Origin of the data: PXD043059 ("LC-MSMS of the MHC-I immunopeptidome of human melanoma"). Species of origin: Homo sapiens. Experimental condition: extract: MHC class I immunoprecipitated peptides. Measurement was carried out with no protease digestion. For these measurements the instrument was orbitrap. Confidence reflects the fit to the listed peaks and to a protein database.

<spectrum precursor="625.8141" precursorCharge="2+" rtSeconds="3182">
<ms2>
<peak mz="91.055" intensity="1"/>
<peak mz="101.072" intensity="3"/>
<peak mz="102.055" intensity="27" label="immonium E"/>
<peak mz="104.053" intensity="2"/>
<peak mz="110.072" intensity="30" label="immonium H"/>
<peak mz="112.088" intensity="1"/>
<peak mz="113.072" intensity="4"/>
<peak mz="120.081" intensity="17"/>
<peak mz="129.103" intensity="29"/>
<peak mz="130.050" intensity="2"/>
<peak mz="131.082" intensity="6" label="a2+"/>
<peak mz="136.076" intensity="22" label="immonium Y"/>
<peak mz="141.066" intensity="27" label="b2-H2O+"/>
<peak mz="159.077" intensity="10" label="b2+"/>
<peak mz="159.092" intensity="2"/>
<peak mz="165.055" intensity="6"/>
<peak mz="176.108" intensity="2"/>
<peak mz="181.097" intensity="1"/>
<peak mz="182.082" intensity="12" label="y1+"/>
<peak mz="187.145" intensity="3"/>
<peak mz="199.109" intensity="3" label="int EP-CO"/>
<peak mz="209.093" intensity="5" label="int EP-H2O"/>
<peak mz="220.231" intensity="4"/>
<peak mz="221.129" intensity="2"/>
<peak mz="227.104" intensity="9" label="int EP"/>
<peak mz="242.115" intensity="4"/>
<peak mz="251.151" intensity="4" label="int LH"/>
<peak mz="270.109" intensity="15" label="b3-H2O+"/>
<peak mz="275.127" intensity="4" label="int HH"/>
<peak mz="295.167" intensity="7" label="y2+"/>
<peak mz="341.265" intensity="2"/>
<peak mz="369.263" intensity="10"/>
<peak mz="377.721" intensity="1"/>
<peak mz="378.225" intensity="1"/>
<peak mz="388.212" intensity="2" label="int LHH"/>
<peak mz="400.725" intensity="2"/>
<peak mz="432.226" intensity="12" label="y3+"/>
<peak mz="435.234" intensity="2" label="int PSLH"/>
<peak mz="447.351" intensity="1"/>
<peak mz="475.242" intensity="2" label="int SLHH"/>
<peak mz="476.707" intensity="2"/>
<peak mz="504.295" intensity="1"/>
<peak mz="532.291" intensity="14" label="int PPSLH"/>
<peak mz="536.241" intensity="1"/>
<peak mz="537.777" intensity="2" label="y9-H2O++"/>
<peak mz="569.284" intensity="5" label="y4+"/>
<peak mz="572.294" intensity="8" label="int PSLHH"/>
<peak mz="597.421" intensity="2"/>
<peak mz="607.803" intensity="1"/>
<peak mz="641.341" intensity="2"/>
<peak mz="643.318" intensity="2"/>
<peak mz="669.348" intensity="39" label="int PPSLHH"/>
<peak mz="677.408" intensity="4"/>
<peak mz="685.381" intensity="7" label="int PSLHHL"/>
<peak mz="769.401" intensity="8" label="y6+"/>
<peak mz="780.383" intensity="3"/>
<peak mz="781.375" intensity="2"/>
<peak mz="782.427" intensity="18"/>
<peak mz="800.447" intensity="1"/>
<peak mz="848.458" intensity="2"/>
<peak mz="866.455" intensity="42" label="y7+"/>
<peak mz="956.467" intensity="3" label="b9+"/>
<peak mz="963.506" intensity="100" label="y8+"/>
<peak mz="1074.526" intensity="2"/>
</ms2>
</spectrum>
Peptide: GTEPPSLHHLY (99%)
Mods: none
Monoisotopic mass: 1249.6091 Da
Precursor mass error: +3.6 ppm
Intensity explained: 75%
Cleavages seen: 8 of 10
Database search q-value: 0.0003
Source protein: Protein FAM234B (FAM234B, A2RU67)
Position in protein: 513-523